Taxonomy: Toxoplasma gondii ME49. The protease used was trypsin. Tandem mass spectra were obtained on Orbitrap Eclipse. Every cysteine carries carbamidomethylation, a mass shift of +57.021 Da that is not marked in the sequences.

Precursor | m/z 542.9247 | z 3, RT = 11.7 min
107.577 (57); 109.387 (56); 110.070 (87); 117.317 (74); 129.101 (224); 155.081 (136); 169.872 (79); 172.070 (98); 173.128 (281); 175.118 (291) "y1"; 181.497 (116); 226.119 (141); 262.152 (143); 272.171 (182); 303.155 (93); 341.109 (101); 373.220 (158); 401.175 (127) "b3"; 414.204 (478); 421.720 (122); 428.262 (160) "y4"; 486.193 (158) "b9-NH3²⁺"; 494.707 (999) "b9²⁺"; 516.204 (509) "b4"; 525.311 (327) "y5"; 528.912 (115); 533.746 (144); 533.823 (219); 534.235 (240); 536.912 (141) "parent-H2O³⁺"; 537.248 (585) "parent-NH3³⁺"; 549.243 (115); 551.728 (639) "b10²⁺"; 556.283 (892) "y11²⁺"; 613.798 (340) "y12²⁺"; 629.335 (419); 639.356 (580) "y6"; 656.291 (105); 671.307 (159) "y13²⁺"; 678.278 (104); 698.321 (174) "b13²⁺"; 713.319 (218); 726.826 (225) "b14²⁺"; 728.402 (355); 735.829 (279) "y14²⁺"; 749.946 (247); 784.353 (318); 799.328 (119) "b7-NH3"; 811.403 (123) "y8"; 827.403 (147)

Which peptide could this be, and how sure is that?
REDDSGRGDNPPVGR
Chance of being right: 99%

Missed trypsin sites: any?
The missed-cleavage count is 2, with no cut after R1 and R7.

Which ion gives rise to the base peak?
m/z 494.707 represents b9²⁺, namely the first 9 residues (REDDSGRGD), charge 2+.

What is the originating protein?
C3H1-type domain-containing protein (TGME49_247450, A0A125YQ84), residues 419 to 433.